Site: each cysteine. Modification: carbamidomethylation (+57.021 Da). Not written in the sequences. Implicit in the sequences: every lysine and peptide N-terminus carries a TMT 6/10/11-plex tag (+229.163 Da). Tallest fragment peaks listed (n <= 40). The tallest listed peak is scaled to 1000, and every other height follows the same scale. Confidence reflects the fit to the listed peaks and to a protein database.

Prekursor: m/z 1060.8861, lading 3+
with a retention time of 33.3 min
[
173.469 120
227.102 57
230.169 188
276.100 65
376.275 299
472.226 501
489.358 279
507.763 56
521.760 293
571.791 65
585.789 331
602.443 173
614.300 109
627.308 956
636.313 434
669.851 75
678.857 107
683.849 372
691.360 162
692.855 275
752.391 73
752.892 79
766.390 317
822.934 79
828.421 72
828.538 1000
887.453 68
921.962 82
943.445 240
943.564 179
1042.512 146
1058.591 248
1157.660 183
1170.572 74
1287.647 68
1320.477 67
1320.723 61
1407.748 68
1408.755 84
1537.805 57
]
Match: EFANHDVQTLFIESYVDDPEILK (0.99)
Modified residues: only the fixed ones; Chemical formula: C140[13C]8H224N30[15N]2O45; Error: -2.1 ppm; Intensity explained: 88%; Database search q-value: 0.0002; Taxon: Chaetomium thermophilum; Order not fixed by the main ion series: E1-N4, P19-E20
Identified fragments:
m/z 828.538: y5
m/z 627.308: b9-H2O 2+
m/z 472.226: b6 2+
m/z 636.313: b9 2+
m/z 683.849: b10-H2O 2+
m/z 585.789: b8 2+
m/z 766.390: b11 2+
m/z 376.275: y1
m/z 521.760: b7 2+
m/z 489.358: y2
m/z 692.855: b10 2+
m/z 1058.591: y7
m/z 943.445: b6
m/z 230.169: intact tag
m/z 1157.660: y8
m/z 943.564: y6
m/z 602.443: y3
m/z 691.360: b4
m/z 1042.512: b7
m/z 1408.755: y10 isotope
m/z 921.962: b14-H2O 2+
m/z 822.934: b12 2+
m/z 1170.572: b8
m/z 828.421: b5
m/z 887.453: b13 2+
m/z 1407.748: y10
m/z 1320.723: y9
m/z 227.102: PE internal

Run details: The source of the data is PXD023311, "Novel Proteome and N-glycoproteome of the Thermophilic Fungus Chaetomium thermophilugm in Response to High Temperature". Sample: Thermochaetoides thermophila. Sample conditions: strain: CGMCC 3.17990; material: mycelium; medium: CCM medium; time: 3 days growth; temperature: 30, 50 and 55 °C mixed in one TMT set; fraction: 10. Proteins were proteolysed with trypsin. Acquisition details: instrument Q Exactive Plus, fragmentation HCD.